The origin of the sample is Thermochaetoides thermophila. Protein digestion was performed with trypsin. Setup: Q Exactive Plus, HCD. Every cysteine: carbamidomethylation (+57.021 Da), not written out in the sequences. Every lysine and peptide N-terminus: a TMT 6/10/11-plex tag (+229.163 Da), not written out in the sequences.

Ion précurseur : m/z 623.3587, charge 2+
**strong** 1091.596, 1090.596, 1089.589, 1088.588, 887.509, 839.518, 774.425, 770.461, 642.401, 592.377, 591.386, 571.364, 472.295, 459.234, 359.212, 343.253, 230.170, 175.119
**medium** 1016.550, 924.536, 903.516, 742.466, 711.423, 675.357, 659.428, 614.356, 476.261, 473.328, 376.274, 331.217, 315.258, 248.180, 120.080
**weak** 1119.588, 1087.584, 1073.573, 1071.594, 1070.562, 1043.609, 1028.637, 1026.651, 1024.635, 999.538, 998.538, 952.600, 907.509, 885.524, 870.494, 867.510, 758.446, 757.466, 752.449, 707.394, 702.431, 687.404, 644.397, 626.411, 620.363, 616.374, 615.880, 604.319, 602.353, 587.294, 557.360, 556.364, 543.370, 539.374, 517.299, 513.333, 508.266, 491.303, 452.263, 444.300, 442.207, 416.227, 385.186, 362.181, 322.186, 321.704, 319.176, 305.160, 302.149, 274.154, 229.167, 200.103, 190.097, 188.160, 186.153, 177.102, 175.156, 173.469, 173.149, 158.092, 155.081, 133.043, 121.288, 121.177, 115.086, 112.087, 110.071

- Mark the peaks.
  y(1) 175.119
y(2) 322.186
y(4) 476.261
y(5) 604.319
y(6) 675.357
y(7) 774.425
y(8) 887.509
b(1) 359.212
b(2) 472.295
b(3) 571.364
b(4) 642.401
b(5) 770.461
b(6) 867.510
b(7) 924.536
b(8) 1071.594
y(1)-NH3 158.092
y(2)-NH3 305.160
y(3)-NH3 362.181
y(4)-NH3 459.234
y(5)-NH3 587.294
b(5)-H2O 752.449
b(7)-NH3 907.509
a(1) 331.217
a(2) 444.300
a(3) 543.370
a(5) 742.466
a(6) 839.518
a(8) 1043.609
precursor-H2O^2 614.356
internal PGF 302.149
imm R-NH3 112.087
imm F 120.080
whole tag 230.170

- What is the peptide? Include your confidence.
  EIVAQPGFR
Estimated confidence: near certain